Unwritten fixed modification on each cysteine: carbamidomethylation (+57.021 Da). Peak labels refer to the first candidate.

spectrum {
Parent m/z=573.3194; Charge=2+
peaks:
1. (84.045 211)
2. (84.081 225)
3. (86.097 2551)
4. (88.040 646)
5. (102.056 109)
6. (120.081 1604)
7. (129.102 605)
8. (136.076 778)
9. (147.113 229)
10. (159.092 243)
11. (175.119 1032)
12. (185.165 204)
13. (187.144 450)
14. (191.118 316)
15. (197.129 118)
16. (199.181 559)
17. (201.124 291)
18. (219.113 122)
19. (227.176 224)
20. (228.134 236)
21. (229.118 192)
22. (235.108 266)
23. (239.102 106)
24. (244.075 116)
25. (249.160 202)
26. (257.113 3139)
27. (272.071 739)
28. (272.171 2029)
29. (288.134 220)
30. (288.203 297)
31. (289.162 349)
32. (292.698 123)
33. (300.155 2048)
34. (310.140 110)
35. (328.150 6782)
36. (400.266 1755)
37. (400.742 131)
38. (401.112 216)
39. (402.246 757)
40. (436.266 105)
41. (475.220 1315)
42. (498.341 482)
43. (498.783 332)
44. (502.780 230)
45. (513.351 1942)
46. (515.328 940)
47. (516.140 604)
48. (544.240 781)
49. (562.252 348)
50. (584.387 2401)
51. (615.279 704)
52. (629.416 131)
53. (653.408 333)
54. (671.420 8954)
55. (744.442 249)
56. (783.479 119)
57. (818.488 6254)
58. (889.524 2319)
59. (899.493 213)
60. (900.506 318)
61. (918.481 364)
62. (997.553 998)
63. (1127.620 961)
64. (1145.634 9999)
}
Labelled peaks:
175.119: y1 +R
272.171: y2 +P
400.266: y3 +K
513.351: y4 +I
584.387: y5 +A
292.698: y5++
671.420: y6 +S
818.488: y7 +F
889.524: y8 +A
502.780: y9++ +D
257.113: b2 +[+27.9949]-LD
328.150: b3 +A
475.220: b4 +F
562.252: b5 +S
653.408: y6-H2O
400.742: y7-H2O++
436.266: y8-H2O++
239.102: b2-H2O
310.140: b3-H2O
544.240: b5-H2O
615.279: b6-H2O
229.118: a2
300.155: a3
1145.634: p
191.118: internal-AF-CO
219.113: internal-AF
235.108: internal-FS
84.081: Imm-K-NH3
86.097: Imm-L/I
88.040: Imm-D
120.081: Imm-F
Proposed peptides:
1) [+27.9949]-LDAFSAIKPR [strong, 90%]
Molecular formula: C52H84N14O15 | Calculated mass: 1144.6241 Da | Error: +0.2 ppm | Intensity explained: 82% | Neutral mass: 1144.624 Da | Order not fixed by the main ion series: none

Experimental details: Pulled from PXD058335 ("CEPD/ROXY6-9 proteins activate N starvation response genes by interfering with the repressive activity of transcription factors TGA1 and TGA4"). Source organism: Arabidopsis thaliana. Sample conditions: strain: Col-0; material: root; treatment: biotin 150 µM, 1 h; extract: streptavidin pull-down of biotinylated proteins. Digestion protease: trypsin. What were the spectra measured on? Q Exactive HF. Fragment peaks have been charge-reduced to 1+ wherever their charge could be determined.